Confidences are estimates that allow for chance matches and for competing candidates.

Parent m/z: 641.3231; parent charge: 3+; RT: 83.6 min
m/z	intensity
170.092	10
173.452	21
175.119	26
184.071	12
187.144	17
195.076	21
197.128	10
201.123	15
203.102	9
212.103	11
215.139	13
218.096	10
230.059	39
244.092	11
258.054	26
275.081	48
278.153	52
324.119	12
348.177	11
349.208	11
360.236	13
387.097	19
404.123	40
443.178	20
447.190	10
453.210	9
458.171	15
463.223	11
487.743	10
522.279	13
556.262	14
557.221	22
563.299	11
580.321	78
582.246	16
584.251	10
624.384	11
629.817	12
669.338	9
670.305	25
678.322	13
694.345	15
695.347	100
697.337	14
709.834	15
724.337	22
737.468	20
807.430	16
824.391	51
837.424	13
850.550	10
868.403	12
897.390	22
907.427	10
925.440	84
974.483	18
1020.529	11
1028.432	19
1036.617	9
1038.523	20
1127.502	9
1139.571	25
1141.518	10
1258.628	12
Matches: {"NPETDILTITEN[+0.9840]GYGKR": 0.99}
Error: +2.4 ppm | Cleavages seen: 11 of 16 | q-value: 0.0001 | Taxon: Fusobacterium nucleatum | Neutral mass: 1920.947 Da | Residues the ladder does not order: N1-P2, E3-D5, G13-Y14, G15-K16
Peak labels:
175.119	y1+
187.144	internal LT-CO
195.076	b2-NH3+
197.128	internal LT-H2O
212.103	b2+
215.139	internal LT
324.119	b3-NH3+
348.177	y6++
360.236	y3+
443.178	internal PETD
463.223	y8++
556.262	internal PETDI
557.221	b5+
563.299	y5-NH3+
580.321	y5+
670.305	b6+
678.322	y6-NH3+
695.347	y6+
824.391	y7+
907.427	y8-H2O+
925.440	y8+
1038.523	y9+
1139.571	y10+

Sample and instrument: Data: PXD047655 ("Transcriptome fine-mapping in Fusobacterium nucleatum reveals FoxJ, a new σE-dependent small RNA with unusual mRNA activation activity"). The sample originates from Fusobacterium nucleatum subsp. nucleatum ATCC 23726. Sample conditions: strain: ATCC 23726; material: cells; genome: NZ_CP028109.1. Digest: trypsin. Spectra were acquired by HCD fragmentation; the instrument was Orbitrap Fusion.